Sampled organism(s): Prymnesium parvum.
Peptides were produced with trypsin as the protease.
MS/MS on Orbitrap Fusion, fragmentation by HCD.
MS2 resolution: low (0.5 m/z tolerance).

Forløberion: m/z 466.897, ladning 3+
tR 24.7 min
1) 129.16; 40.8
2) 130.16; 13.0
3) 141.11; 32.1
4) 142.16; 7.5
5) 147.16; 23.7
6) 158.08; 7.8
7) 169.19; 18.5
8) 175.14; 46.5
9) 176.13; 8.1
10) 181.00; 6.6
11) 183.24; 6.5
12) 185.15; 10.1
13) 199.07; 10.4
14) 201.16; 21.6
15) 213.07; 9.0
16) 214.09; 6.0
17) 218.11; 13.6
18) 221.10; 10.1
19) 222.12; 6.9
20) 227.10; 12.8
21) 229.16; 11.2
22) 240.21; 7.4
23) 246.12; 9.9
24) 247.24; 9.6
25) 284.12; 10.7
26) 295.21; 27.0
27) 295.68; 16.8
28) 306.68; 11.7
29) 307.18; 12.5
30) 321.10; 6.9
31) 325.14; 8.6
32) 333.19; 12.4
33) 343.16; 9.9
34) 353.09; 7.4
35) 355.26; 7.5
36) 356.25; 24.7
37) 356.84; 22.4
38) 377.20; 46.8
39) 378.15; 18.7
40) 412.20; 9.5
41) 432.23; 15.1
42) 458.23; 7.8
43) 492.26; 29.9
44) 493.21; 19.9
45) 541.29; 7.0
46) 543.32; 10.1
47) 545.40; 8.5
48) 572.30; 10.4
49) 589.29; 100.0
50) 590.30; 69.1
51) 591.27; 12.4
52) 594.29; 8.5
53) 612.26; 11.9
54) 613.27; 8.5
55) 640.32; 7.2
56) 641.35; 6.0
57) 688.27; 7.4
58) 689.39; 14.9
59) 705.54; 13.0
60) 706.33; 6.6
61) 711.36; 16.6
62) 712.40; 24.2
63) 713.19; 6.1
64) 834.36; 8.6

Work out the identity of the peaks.
mz,ion
175.14,y1 +R
377.20,y3 +SD
492.26,y4 +D
589.29,y5 +P
295.21,y5++
688.27,y6 +V
169.19,b2 +AP
240.21,b3 +A
355.26,b4 +D
612.26,b6 +KE
306.68,b6++
711.36,b7 +V
356.25,b7++
158.08,y1-NH3
572.30,y5-NH3
594.29,b6-H2O
141.11,a2

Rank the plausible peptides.
APADKEVVPDSDR
Confidence in the match: 99%

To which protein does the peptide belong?
H(+)-exporting diphosphatase (AB1Y20_003728, A0AB34J831), residues 603 to 615.

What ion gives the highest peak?
The ion at m/z 589.29 is y5, corresponding to the last 5 residues (PDSDR), charge 1+.

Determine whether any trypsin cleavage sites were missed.
1, C-terminal to K5.

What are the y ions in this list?
y1, y3, y4, y5 and y6.